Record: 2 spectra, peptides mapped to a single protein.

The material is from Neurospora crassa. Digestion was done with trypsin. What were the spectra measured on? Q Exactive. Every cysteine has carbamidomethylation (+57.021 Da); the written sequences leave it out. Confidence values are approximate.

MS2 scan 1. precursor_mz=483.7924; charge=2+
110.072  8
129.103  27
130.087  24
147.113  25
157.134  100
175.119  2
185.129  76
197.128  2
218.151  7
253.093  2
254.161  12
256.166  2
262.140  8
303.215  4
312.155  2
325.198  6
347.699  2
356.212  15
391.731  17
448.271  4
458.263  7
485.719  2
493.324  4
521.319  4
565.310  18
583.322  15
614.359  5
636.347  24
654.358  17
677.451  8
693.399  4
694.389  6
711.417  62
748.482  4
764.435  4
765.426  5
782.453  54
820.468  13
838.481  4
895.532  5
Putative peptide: ALAPRPVDK 99%
Interpreted peaks: y1-H2O = 129.103, y1-NH3 = 130.087, y1 = 147.113, a2 = 157.134, b2 = 185.129, internal PV = 197.128, internal PR = 254.161, b3 = 256.166, y2 = 262.140, internal PVD = 312.155, internal APR = 325.198, y6-NH3²⁺ = 347.699, y6²⁺ = 356.212, y7²⁺ = 391.731, y8²⁺ = 448.271, y4 = 458.263, internal PRPVD = 565.310, y5 = 614.359, y6-H2O = 693.399, y6-NH3 = 694.389, y6 = 711.417, y7-H2O = 764.435, y7-NH3 = 765.426, y7 = 782.453, b8 = 820.468, y8 = 895.532

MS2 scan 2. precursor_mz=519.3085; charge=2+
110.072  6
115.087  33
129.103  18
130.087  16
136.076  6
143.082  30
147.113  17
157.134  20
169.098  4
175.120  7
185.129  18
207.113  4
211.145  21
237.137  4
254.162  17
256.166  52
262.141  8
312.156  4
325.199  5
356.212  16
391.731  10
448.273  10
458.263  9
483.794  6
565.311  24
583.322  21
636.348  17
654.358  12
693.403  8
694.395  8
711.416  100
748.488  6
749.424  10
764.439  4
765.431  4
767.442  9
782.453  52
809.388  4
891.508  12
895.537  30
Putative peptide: AALAPRPVDK 99%
Interpreted peaks: a2 = 115.087, y1-H2O = 129.103, y1-NH3 = 130.087, b2 = 143.082, y1 = 147.113, internal AL-CO = 157.134, internal AP = 169.098, internal AL = 185.129, internal PR = 254.162, b3 = 256.166, y2 = 262.141, internal PVD = 312.156, internal APR = 325.199, y6²⁺ = 356.212, y7²⁺ = 391.731, y8²⁺ = 448.273, y4 = 458.263, y9²⁺ = 483.794, internal PRPVD = 565.311, y6-H2O = 693.403, y6-NH3 = 694.395, y6 = 711.416, y7-H2O = 764.439, y7-NH3 = 765.431, y7 = 782.453, b9 = 891.508, y8 = 895.537

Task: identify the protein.
60S ribosomal protein L13 (un-25, Q7S709).

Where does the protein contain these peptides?
AALAPRPVDK (44-53), ALAPRPVDK (45-53).

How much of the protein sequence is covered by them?
The peptides cover 10 of the 214 residues, i.e. 5%.